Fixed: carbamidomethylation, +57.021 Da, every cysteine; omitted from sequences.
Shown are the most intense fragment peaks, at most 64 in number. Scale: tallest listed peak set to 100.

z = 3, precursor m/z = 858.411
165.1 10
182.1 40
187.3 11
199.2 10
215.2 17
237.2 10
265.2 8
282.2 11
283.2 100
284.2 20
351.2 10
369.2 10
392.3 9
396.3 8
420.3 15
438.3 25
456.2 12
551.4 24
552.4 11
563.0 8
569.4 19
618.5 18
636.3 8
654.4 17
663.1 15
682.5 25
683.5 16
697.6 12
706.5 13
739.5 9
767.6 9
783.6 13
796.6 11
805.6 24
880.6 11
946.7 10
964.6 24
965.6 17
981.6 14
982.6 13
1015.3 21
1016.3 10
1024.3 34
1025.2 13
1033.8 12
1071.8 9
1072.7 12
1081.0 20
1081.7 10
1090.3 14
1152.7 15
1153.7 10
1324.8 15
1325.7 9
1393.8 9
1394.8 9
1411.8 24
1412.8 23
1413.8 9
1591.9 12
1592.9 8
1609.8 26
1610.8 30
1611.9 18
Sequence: SN[Ammonia-loss]SSGNLHMAGLTASPTPPSSSIITY
Certainty: 15%
Next best: SNSSGN[Ammonia-loss]LHMAGLTASPTPPSSSIITY - 15%
Localization is not certain.
Measured neutral mass: 2572.211 Da
Marked peaks (best match): 182.1 = y1, 265.2 = y2-H2O, 283.2 = y2, 396.3 = y3, 456.2 = b9++, 618.5 = b13-H2O++, 663.1 = b14++, 683.5 = y6, 697.6 = b15-H2O++, 706.5 = b15++, 805.6 = b17++, 964.6 = y9, 965.6 = y9 iso1, 1024.3 = b22-H2O++, 1152.7 = b12, 1153.7 = b12 iso1, 1324.8 = b14, 1325.7 = b14 iso1, 1411.8 = b15, 1412.8 = b15 iso1, 1591.9 = y16, 1592.9 = y16 iso1, 1609.8 = b17, 1610.8 = b17 iso1

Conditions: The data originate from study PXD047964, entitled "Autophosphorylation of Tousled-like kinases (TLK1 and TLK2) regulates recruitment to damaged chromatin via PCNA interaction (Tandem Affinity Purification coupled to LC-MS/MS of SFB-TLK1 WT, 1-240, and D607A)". The sample was sourced from Homo sapiens. Experimental condition: strain: HEK293T; material: cells; treatment: tandem affinity purification with SFB-TLK1 bait; extract: streptavidin and S-protein affinity purified complexes. The protease here was trypsin. Data acquired on Orbitrap Fusion Lumos. Fragment tolerance: 0.5 m/z.